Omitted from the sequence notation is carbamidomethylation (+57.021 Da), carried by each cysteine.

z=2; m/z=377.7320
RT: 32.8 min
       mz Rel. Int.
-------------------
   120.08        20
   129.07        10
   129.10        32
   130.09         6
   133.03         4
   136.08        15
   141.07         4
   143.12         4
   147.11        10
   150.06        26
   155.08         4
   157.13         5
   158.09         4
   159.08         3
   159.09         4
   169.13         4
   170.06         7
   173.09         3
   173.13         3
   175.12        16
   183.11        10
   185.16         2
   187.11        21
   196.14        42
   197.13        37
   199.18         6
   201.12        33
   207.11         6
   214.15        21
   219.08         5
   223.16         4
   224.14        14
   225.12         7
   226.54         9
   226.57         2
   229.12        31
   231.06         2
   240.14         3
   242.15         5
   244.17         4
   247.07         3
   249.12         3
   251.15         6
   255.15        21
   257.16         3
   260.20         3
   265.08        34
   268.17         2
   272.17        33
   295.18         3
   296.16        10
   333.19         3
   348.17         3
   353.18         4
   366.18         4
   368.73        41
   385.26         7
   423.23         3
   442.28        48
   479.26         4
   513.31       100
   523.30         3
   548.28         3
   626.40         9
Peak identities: 175.12 -> y1; 272.17 -> y2; 385.26 -> y3; 442.28 -> y4; 513.31 -> y5; 257.16 -> y5(2+); 626.40 -> y6; 242.15 -> b2; 158.09 -> y1-NH3; 255.15 -> y2-NH3; 224.14 -> b2-H2O; 225.12 -> b2-NH3; 295.18 -> b3-H2O; 296.16 -> b3-NH3; 353.18 -> b4-NH3; 214.15 -> a2; 368.73 -> parent-H2O(2+); 129.07 -> AG internal; 268.17 -> GLP internal
Assignment: QLAGLPR, very high
Monoisotopic mass: 753.4497 Da; Precursor error: -0.4 ppm; Bonds covered: 6 of 6; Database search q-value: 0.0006; Protein: mannose-1-phosphate guanylyltransferase (Ferpe_0149, H9U9V9); Protein positions: 72-78; Taxon: Fervidobacterium pennivorans; Precursor neutral mass: 753.449 Da; Peptide ends: one end was not made by the enzyme; Order not fixed by the main ion series: none

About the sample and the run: Species: Fervidobacterium pennivorans DSM 9078. Experimental condition: strain: DSM 9078; genome: CP003260. Digested with trypsin. The instrument in this experiment was Orbitrap Exploris 480.